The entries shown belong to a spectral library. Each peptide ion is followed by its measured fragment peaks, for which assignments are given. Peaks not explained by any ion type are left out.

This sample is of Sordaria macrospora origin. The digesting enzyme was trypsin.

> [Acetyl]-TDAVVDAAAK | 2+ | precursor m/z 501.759
* 72.080=140 = V immonium
* 74.061=157 = T immonium
* 84.081=26 = K-NH3 immonium
* 88.040=182 = D immonium
* 116.071=79 = a1
* 129.102=69 = y1-H2O
* 130.086=29 = y1-NH3
* 143.118=47 = AV-CO internal
* 144.065=124 = b1
* 147.113=79 = y1
* 159.076=130 = DA-CO internal
* 171.112=24 = AV internal
* 187.071=166 = DA internal
* 200.139=26 = y2-H2O
* 215.102=17 = VD internal
* 218.150=170 = y2
* 241.081=678 = b2-H2O
* 258.109=68 = DAA internal
* 259.092=228 = b2
* 286.139=158 = DAV internal
* 289.186=119 = y3
* 302.134=243 = a3
* 312.117=31 = b3-H2O
* 314.171=21 = VVD internal
* 329.145=89 = DAAA internal
* 330.130=643 = b3
* 357.177=122 = VDAA internal
* 360.224=222 = y4
* 385.207=29 = DAVV internal
* 401.204=13 = a4
* 429.196=74 = b4
* 475.251=235 = y5
* 556.307=14 = y6-H2O
* 574.319=999 = y6
* 673.388=497 = y7
* 744.427=154 = y8
* 859.453=89 = y9
Assignment confidence: 99%